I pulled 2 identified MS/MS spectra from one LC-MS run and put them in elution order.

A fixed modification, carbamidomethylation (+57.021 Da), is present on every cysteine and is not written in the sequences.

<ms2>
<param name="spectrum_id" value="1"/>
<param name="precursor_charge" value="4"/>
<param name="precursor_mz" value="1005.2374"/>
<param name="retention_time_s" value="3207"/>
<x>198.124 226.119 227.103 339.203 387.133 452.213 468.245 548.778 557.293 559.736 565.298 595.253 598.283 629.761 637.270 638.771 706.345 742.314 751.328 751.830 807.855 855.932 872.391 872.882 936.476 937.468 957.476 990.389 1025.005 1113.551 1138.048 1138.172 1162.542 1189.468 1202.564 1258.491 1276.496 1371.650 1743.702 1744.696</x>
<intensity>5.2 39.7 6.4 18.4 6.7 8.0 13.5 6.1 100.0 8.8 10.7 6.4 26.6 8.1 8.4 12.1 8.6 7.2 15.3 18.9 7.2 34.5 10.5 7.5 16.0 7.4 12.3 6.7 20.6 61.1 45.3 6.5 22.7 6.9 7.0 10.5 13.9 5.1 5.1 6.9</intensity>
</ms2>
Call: CPEHLTDHGAASPQLEPEPQIPSGQLDPGPRPPSYSR
ID confidence: 90%
PTMs: only the fixed ones | Elemental formula: C173H265N51O58S
Peaks accounted for: internal PQL (339.203), b3 (387.133), internal PEPQ (452.213), internal PQLE (468.245), y10-NH3++ (548.778), y10++ (557.293), b10++ (559.736), internal PQLEP (565.298), b11++ (595.253), internal PSGQLD (598.283), b12-H2O++ (629.761), b5 (637.270), b12++ (638.771), y6 (706.345), b14++ (751.328), b14++ isotope (751.830), y16++ (855.932), b16++ (872.391)

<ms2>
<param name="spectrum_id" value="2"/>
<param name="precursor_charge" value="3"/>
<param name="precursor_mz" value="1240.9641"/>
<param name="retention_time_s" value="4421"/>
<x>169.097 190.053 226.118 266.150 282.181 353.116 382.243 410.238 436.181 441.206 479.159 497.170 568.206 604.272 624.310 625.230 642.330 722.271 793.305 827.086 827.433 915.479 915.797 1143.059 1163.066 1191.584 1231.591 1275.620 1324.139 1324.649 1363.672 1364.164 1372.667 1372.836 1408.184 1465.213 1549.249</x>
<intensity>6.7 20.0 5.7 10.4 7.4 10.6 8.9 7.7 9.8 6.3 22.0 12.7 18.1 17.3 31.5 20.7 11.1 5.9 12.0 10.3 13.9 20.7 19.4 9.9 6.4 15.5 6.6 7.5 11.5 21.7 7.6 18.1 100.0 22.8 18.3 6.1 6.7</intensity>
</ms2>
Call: [Acetyl]-M[Oxidation]YSGAGPALAPPAPPPPIQGYAFKPPPRPDFGTSGR
ID confidence: 90%
PTMs: acetylation on the N-terminus and oxidation on M1 | Elemental formula: C172H254N44O47S
Peaks accounted for: b1 (190.053), internal AGP (226.118), internal APP (266.150), internal PAL (282.181), b2 (353.116), b4-H2O (479.159), b4 (497.170), b5 (568.206), y6 (624.310), b6 (625.230), y12++ (642.330)

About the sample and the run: Species: Homo sapiens. Proteolysis was carried out with trypsin. Fragmentation technique: HCD.